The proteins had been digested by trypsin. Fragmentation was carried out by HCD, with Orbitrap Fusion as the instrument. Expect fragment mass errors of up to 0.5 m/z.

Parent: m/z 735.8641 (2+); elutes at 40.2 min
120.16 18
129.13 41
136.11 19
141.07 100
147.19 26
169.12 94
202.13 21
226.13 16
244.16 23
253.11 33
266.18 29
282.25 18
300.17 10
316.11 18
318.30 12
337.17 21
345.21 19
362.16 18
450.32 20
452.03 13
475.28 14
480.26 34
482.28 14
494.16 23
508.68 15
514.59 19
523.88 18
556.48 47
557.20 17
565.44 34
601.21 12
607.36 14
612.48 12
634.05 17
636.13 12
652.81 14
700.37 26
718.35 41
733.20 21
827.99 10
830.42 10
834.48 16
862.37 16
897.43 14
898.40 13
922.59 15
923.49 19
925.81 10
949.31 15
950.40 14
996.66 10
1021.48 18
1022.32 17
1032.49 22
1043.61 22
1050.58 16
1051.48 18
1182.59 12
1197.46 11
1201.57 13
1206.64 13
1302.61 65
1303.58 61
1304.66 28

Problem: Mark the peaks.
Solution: Imm-F (120.16), a2 (141.07), b2 (169.12), y2 (253.11), b3 (266.18), b4 (337.17), b5 (450.32), y14(2+) (700.37), b9 (830.42), y10 (1021.48), y13 (1302.61), y13 13C (1303.58)

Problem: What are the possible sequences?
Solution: {"APPALVGSHAESTFS": "99%"}

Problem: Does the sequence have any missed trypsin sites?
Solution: None were missed.